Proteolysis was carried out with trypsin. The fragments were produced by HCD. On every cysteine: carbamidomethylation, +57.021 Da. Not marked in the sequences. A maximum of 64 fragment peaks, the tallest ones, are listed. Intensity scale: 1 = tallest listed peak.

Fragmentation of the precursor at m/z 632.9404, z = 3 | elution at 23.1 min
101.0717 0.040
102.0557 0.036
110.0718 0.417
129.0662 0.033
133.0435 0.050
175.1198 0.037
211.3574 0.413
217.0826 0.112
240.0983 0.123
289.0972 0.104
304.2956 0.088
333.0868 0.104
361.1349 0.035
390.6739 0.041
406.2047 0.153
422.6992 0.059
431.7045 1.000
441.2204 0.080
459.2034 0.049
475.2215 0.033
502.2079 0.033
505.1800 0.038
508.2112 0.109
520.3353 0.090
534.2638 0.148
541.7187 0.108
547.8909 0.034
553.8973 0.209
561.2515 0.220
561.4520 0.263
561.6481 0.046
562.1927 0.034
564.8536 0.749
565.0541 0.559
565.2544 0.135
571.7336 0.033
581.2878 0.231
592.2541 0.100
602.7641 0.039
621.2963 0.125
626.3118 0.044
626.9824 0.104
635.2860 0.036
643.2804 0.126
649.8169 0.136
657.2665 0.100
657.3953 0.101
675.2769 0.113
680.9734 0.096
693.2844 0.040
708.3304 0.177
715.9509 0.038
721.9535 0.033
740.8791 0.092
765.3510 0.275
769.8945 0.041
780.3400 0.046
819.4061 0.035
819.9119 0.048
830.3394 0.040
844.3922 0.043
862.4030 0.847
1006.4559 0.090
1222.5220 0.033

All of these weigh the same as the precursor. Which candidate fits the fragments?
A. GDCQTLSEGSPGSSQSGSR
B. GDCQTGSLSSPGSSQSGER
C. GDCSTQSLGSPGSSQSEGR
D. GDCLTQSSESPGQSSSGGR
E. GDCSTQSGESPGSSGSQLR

A, i.e. GDCQTLSEGSPGSSQSGSR.

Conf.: almost certain, 99%
Fragment matches:
- 101.0717: immonium Q
- 102.0557: immonium E
- 133.0435: immonium C(cam)
- 175.1198: y1
- 333.0868: b3
- 361.1349: SEGS internal
- 406.2047: y4
- 422.6992: y9-H2O^2+
- 431.7045: y9^2+
- 475.2215: y10^2+
- 534.2638: y5
- 562.1927: b5
- 602.7641: y13-H2O^2+
- 621.2963: y6
- 657.2665: b6-H2O
- 675.2769: b6
- 708.3304: y7
- 765.3510: y8
- 844.3922: y9-H2O
- 862.4030: y9
- 1006.4559: y11
- 1222.5220: y13